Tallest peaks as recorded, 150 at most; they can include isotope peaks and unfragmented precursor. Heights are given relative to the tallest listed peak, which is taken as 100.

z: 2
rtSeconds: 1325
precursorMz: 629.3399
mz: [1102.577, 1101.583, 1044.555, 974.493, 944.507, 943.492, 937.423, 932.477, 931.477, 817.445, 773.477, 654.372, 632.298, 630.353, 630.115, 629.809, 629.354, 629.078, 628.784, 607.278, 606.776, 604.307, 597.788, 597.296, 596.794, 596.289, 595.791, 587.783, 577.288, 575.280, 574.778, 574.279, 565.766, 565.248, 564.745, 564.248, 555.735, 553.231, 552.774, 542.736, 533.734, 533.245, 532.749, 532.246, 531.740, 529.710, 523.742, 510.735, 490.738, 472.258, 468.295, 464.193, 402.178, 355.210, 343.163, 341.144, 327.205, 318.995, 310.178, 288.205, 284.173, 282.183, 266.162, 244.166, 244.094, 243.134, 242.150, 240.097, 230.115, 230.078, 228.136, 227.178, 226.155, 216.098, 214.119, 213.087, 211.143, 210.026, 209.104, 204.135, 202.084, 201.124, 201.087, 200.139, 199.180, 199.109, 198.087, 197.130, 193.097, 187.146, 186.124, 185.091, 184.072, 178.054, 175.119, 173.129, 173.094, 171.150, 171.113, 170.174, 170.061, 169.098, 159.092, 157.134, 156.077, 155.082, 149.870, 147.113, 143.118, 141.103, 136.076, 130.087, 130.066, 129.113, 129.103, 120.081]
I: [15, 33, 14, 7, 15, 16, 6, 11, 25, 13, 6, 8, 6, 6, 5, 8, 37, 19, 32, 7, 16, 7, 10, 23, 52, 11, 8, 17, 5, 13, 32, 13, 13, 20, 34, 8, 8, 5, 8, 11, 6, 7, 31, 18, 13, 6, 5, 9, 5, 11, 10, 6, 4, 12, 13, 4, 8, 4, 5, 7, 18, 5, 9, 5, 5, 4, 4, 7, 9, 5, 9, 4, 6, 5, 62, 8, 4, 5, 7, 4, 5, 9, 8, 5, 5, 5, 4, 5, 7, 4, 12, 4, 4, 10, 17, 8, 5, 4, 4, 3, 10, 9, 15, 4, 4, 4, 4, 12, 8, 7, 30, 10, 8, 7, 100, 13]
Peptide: (cam)-VGINYWLAHK
How sure: 85%
Molecular formula: C60H88N16O14 | Calculated monoisotopic mass: 1256.6666 Da | Mass error: -1.1 ppm | Intensity explained: 33% | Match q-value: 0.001 | Protein's organism: Bos taurus | Observed mass: 1256.665 Da | Order not fixed by the main ion series: none
Annotated peaks: y1 at 147.113; y2 at 284.173; y3 at 355.210; y4 at 468.295; y5 at 654.372; y6 at 817.445; y7 at 931.477; y8 at 1044.555; y9 at 1101.583; b2 at 214.119; b3 at 327.205; b5 at 604.307; b8 at 974.493; y1-17 at 130.087; y2-18 at 266.162; a1 at 129.103; a2 at 186.124; NYW internal at 464.193; imm. Y at 136.076; imm. W at 159.092; y7 M+1 at 932.477; y9 M+1 at 1102.577

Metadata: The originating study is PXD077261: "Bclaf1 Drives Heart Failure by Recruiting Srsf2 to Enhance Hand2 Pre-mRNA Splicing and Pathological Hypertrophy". The sample was sourced from Mus musculus. The study examines how Bclaf1 drives pathological cardiac hypertrophy and heart failure with reduced ejection fraction in mice, acting with the splicing factor Srsf2 on Hand2 pre-mRNA splicing. The two mass spectrometry runs are in-gel digests of stained protein bands, likely from a pull-down used to identify Bclaf1 interaction partners. The sample: extract: gel band, in-gel tryptic digest. Proteins were subjected to digestion with trypsin. Tandem mass spectra were obtained on Q Exactive by means of HCD fragmentation.